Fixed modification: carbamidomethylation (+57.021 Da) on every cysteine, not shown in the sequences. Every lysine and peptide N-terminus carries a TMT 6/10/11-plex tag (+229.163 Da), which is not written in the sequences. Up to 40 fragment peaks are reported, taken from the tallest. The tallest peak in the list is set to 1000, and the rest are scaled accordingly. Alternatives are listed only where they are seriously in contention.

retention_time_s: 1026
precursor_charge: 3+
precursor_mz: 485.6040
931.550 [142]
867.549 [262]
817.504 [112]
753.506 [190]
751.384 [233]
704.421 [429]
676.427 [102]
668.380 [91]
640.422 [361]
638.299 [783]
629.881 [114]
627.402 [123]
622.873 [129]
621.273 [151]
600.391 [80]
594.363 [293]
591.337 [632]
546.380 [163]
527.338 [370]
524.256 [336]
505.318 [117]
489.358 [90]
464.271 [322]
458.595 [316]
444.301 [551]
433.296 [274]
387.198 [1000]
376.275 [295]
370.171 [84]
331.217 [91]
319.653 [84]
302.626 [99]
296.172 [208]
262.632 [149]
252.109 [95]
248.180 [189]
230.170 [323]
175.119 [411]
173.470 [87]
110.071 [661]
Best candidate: TLM(ox)LLNHPDR 0.99
Mods: oxidation on M3
Molecular formula: C60[13C]4H108N17[15N]O18S
Theoretical neutral mass: 1453.7914 Da
Error: -0.9 ppm
Explained intensity: 75%
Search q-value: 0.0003
Source protein: Mitochondrial import inner membrane translocase subunit TIM14 (CTHT_0025290, G0S5X7)
Organism: Chaetomium thermophilum
Measured neutral mass: 1453.790 Da
Order not fixed by the main ion series: P8-D9
Peak labels: {"imm. H": 110.07, "y1": 175.12, "intact tag": 230.17, "internal-NH": 252.11, "y4^2+": 262.63, "y5^2+": 319.65, "b1": 331.22, "y3-17": 370.17, "y3": 387.20, "b2": 444.30, "precursor-64^3+": 464.27, "y4": 524.26, "b3-64": 527.34, "b3": 591.34, "y5-17": 621.27, "y5": 638.30, "b4-64": 640.42, "a4": 676.43, "b4": 704.42, "y6": 751.38, "b5-64": 753.51, "b5": 817.50, "b6-64": 867.55, "b6": 931.55}

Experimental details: The sample under study is from Thermochaetoides thermophila. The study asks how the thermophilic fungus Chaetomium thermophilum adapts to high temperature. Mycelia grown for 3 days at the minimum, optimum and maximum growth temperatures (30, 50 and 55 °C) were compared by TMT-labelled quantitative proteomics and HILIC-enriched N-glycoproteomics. Recorded for this sample: strain: CGMCC 3.17990; material: mycelium; medium: CCM medium; time: 3 days growth; temperature: 30, 50 and 55 °C mixed in one TMT set; fraction: 1. The peptides come from proteins digested with trypsin. The spectra come from Q Exactive Plus, and fragmentation was by HCD.